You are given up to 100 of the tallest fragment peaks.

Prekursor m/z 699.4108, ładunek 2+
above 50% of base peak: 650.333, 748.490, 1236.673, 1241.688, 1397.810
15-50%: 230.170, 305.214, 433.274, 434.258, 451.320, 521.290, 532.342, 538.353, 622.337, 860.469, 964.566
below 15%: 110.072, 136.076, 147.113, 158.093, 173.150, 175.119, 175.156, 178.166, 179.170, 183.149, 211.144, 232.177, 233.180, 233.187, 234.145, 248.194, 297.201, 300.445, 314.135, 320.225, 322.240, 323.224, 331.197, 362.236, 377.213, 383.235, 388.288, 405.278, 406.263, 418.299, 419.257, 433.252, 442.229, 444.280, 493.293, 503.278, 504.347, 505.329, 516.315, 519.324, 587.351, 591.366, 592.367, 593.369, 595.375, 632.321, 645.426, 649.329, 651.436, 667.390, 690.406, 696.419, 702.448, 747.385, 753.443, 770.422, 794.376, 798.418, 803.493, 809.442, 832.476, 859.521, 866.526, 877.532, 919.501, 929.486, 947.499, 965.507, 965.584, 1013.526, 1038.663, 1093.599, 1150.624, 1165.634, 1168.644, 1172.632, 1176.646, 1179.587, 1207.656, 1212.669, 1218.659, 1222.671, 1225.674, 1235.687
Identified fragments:
m/z 451.320: y1
m/z 538.353: y2
m/z 651.436: y3
m/z 748.490: y4
m/z 877.532: y5
m/z 964.566: y6
m/z 434.258: b1
m/z 521.290: b2
m/z 650.333: b3
m/z 747.385: b4
m/z 860.469: b5
m/z 947.499: b6
m/z 859.521: y5-H2O
m/z 503.278: b2-H2O
m/z 632.321: b3-H2O
m/z 929.486: b6-H2O
m/z 406.263: a1
m/z 493.293: a2
m/z 622.337: a3
m/z 832.476: a5
m/z 919.501: a6
m/z 690.406: prec-H2O²⁺
m/z 1397.810: prec
m/z 314.135: internal SEP
m/z 305.214: intact tag
Candidate: [TMTpro]-ESEPLSK[TMTpro], probability 0.99
Formula: C49[13C]14H106N10[15N]4O20
Calculated mass: 1396.8059 Da
Precursor error: +0.8 ppm
Bonds covered: 6 of 6
Observed mass: 1396.807 Da

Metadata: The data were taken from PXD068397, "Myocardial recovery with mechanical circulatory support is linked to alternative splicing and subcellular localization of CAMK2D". Taxon: Homo sapiens. Peptides were generated by digestion with trypsin. Analysis was carried out on Q Exactive HF-X. The software merged each recognised isotope cluster into one peak at charge 1.